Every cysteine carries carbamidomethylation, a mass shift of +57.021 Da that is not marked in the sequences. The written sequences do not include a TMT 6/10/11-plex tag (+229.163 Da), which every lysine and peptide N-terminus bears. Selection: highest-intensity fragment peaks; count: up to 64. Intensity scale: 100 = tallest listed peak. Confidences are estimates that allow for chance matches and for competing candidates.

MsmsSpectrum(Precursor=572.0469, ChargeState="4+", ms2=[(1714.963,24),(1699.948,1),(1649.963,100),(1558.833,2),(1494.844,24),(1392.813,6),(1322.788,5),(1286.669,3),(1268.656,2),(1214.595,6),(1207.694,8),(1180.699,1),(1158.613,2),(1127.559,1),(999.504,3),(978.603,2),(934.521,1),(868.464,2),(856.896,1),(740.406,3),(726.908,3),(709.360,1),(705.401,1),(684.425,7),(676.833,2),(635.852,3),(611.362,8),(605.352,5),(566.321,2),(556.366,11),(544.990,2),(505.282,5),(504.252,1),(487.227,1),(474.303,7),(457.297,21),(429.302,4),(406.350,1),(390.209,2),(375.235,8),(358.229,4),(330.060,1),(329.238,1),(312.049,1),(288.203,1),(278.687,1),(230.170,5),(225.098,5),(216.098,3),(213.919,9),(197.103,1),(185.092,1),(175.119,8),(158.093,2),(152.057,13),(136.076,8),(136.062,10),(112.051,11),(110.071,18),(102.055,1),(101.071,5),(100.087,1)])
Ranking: {"AGVVQYSHSQMQEHVSLR": 0.99}
Elemental formula: C95[13C]4H158N29[15N]O30S
Calculated monoisotopic mass: 2284.1585 Da
Precursor mass error: -0.0 ppm
Source protein: Collagen alpha-1(VI) chain (COL6A1, P12109)
Residues: 660-677
Organism: Homo sapiens
Measured neutral mass: 2284.158 Da
Peptide ends: one end was not made by the enzyme
Assigned peaks:
imm. Q 101.07
imm. E 102.06
imm. H 110.07
imm. Y 136.08
y1-17 158.09
y1 175.12
intact tag 230.17
y2 288.20
b2 358.23
y3 375.24
a3 429.30
b3 457.30
y4 474.30
b4 556.37
y5 611.36
b5 684.43
b11^2+ 709.36
y6 740.41
y14-17^2+ 856.90
y7 868.46
b7 934.52
y8 999.50
y9 1127.56
b9 1158.61
y10 1214.60
b10-18 1268.66
b10 1286.67

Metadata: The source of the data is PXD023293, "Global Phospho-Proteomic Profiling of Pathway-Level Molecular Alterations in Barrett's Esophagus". Species of origin: Homo sapiens. Sample conditions: material: esophageal biopsy; multiplexed: Barrett's esophagus, paired adjacent normal and non-Barrett's control biopsies. The digest was prepared with trypsin. Run on Q Exactive HF-X. The software merged each recognised isotope cluster into one peak at charge 1.